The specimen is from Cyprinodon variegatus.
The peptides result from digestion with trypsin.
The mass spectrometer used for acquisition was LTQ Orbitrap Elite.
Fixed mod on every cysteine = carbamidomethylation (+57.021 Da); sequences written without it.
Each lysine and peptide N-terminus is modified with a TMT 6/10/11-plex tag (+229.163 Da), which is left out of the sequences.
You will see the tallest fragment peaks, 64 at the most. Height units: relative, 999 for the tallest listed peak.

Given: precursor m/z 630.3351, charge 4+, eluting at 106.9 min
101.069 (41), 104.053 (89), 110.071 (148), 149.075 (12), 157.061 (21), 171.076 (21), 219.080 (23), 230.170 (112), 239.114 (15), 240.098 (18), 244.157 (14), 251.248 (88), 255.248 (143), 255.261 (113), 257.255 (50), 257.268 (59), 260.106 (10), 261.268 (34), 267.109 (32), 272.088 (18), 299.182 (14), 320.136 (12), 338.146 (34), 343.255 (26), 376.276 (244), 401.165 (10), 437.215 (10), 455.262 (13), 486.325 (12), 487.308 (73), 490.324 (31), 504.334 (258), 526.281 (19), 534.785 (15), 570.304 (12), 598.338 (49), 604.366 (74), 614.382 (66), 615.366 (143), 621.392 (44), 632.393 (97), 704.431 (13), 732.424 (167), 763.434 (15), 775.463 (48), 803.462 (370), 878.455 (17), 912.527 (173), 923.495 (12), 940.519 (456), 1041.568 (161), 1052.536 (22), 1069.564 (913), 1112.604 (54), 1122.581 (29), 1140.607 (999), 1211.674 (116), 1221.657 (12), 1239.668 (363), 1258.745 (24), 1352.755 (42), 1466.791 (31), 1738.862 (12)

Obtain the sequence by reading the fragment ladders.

The precursor at m/z 630.3351, charge 4+, has a neutral mass of 2517.311 Da.

Reading the y ions from the C-terminus, with water plus a proton (19.018) as the start:
y1 376.276: +357.258 = K(+229.16)
y2 504.334: +128.058 = Q
y3 632.393: +128.059 = Q
y4 763.434: +131.041 = M
y5 878.455: +115.021 = D
Subtract the last y ion from the whole peptide (MH+): 1639.86 = unidentified residues

b ladder from the N-terminus, baseline proton = 1.007:
b1 343.255: +342.248 = L/I with the terminal +229.16
b2 490.324: +147.069 = F
b3 604.366: +114.042 = N
b4 732.424: +128.058 = Q
b5 803.462: +71.038 = A
b6 940.519: +137.057 = H
b7 1069.564: +129.045 = E
b8 1140.607: +71.043 = A
b9 1239.668: +99.061 = V
b10 1352.755: +113.087 = L/I
b11 1466.791: +114.036 = N

Given the precursor mass, the b ion at 1466.791 and the y ion at 878.455 break bonds that are 174.08 apart: maybe S + S

These steps get as far as LFNQAHEAVLN(174.08 Da)DMQQK, leaving the gaps open. Mass does not tell L from I, so L stands for either.

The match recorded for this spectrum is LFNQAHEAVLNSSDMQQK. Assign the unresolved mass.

174.08 = SS (calculated 174.064)
The peptide's calculated mass is 2517.305 Da.

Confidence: 99%
Fragment annotation: 104.05 Imm-M; 110.07 Imm-H; 230.17 whole tag; 239.11 int. HE-CO; 244.16 y2-NH3²⁺; 260.11 int. MQ; 267.11 int. HE; 320.14 int. AHE-H2O; 338.15 int. AHE; 343.26 b1; 376.28 y1; 437.22 int. HEAV; 486.33 y2-H2O; 487.31 y2-NH3; 490.32 b2; 504.33 y2; 526.28 b7-H2O²⁺; 604.37 b3; 614.38 y3-H2O; 615.37 y3-NH3; 632.39 y3; 704.43 a4; 732.42 b4; 763.43 y4; 775.46 a5; 803.46 b5; 878.46 y5; 912.53 a6; 923.50 b6-NH3; 940.52 b6; 1041.57 a7; 1069.56 b7; 1112.60 a8; 1122.58 b8-H2O; 1140.61 b8; 1211.67 a9; 1221.66 b9-H2O; 1239.67 b9; 1352.76 b10; 1466.79 b11; 1738.86 b14-NH3